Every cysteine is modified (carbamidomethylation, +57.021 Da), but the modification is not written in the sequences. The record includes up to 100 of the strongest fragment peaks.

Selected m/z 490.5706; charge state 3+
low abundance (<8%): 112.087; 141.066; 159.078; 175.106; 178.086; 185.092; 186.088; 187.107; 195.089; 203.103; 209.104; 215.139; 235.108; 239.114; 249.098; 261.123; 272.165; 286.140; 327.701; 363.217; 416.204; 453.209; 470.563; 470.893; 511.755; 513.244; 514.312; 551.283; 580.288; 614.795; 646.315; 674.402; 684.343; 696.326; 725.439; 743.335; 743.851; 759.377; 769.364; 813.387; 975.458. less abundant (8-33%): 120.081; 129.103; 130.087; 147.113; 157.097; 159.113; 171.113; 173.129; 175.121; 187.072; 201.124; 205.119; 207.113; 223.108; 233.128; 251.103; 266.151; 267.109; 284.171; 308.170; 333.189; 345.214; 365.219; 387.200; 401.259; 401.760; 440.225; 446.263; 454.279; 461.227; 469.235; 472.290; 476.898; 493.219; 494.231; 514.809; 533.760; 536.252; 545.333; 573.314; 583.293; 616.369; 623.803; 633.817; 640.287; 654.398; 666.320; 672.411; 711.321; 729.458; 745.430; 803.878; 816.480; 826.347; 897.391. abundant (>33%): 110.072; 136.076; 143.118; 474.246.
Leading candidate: HAPPAVADAFCASR
Confidence: very high, 99%
Modifications: only the fixed ones
Chemical formula: C63H96N20O19S
Precursor error: +1.2 ppm
Share of listed intensity explained: 24%
Organism: Frankia alni
Precursor neutral mass: 1468.690 Da
Marked peaks: 110.072 is H immonium; 112.087 is R-NH3 immonium; 120.081 is F immonium; 175.121 is y1; 209.104 is b2; 266.151 is APP internal; 286.140 is VAD internal; 333.189 is y3; 365.219 is PPAV internal; 474.246 is b5; 493.219 is y4; 551.283 is PPAVAD internal; 573.314 is b6; 640.287 is y5; 711.321 is y6; 759.377 is b8; 826.347 is y7; 897.391 is y8
Likely interfering peptide: YSIAVTPTK, charge 2, m/z 490.28; its peaks: 147.113 is y1; 251.103 is b2; 345.214 is y3; 446.263 is y4; 545.333 is y5; 616.369 is y6; 816.480 is y8

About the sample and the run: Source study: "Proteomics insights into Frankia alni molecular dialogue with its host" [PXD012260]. The origin of the sample is Frankia alni ACN14a. Conditions of this sample: strain: ACN14a. The enzyme used for digestion was trypsin. Measured on Q Exactive.